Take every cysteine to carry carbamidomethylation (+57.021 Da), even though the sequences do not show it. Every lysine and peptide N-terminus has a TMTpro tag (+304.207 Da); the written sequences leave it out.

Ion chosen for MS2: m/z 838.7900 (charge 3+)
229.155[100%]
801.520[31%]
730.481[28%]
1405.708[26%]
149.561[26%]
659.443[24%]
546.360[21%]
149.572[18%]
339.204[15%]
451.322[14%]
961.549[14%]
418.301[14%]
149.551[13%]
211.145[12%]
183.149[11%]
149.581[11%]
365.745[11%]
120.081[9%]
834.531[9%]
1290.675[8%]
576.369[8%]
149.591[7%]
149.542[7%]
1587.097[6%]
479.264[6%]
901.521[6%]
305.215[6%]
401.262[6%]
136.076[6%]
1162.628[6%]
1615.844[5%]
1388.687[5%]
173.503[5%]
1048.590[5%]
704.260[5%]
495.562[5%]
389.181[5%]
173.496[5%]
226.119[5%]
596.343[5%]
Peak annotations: 211.15: y2-H2O, 229.16: y2, 305.22: intact tag, 339.20: internal PLQ, 418.30: b1, 546.36: b2, 659.44: b3, 730.48: b4, 801.52: b5, 961.55: b6, 1048.59: b7, 1162.63: b8, 1290.68: b9, 1388.69: b10-NH3, 1405.71: b10, 1615.84: b12
Candidates, best first: {"LQIAACSNQDPLQGTTGLIPL": "almost certain, 99%"}
Formula: C103[13C]7H185N27[15N]2O35S
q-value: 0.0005
Protein: Superoxide dismutase [Mn], mitochondrial (Sod2, P09671)
Species: Mus musculus
Termini: one end was not made by the enzyme

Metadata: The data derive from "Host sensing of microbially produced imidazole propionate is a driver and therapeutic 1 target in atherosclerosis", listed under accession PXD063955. The sample was prepared from Mus musculus. Digestion of the proteins employed trypsin. Run on Orbitrap Fusion, fragmented with HCD.